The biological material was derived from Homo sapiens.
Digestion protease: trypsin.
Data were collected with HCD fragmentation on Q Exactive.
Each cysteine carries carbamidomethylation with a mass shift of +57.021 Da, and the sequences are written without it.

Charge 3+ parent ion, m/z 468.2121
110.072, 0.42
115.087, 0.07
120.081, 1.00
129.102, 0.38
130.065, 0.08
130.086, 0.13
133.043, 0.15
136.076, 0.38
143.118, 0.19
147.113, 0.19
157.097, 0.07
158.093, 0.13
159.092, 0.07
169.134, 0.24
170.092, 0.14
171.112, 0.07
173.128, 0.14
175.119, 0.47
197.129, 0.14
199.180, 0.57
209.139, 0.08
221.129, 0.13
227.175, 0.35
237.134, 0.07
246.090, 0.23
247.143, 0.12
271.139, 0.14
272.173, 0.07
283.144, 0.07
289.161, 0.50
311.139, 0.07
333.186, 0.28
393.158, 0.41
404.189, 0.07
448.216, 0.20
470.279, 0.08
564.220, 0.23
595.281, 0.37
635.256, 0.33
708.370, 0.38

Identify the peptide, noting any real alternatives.
NMFYIVACDNR (very high)

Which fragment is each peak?
y1 at 175.119, y2 at 289.161, y3 at 404.189, y4 at 564.220, y5 at 635.256, b2 at 246.090, b3 at 393.158, y1-NH3 at 158.093, int VA-CO at 143.118, int VA at 171.112, int FY-CO at 283.144, int FY at 311.139, immonium F at 120.081, immonium C(cam) at 133.043, immonium Y at 136.076

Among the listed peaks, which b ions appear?
b2 and b3.

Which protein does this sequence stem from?
Non-secretory ribonuclease (RNASE2, P10153), residues 131 to 141.

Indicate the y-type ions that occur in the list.
y1, y2, y3, y4 and y5.

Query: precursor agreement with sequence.
Using the theoretical m/z of 468.2129, one obtains an error of -1.8 ppm.